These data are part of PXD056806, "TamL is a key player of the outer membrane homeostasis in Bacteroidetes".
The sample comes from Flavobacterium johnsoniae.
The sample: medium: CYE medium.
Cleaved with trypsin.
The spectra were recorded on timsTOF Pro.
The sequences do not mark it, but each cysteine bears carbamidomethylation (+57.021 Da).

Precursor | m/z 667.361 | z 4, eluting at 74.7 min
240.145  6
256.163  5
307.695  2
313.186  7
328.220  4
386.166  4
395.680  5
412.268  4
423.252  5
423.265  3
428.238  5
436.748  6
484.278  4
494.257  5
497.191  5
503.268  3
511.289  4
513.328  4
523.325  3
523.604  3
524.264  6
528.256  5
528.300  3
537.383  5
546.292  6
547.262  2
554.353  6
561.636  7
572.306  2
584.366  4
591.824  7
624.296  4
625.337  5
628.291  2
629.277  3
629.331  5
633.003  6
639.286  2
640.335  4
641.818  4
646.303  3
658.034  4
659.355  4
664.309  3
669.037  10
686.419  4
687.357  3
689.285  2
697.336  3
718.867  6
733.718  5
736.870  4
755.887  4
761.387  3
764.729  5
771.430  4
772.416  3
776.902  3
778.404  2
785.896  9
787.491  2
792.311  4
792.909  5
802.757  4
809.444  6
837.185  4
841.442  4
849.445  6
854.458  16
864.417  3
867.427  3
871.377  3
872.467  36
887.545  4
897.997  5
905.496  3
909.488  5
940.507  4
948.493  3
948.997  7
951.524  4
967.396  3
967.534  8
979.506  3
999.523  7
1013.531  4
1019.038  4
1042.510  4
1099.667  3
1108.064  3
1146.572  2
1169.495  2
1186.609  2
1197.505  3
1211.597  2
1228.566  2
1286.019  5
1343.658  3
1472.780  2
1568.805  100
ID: LLLNSTETIIPDVSKDDFNKYLK 0.90
Theoretical neutral mass: 2665.4214 Da
Backbone bonds with an ion: 7 of 22
Precursor neutral mass: 2665.415 Da
Residues the ladder does not order: L1-E7, P11-V13, S14-K15, D16-K20, Y21-K23
Fragment ions: y13 1568.805; b8 872.467; b8-H2O 854.458; b9-H2O 967.534; y7-H2O 909.488; y15^2+ 897.997; y10^2+ 629.331; y14^2+ 841.442; y8 1042.510; b7 771.430; y13^3+ 523.604; y16^2+ 948.493; y3 423.265; b5-H2O 523.325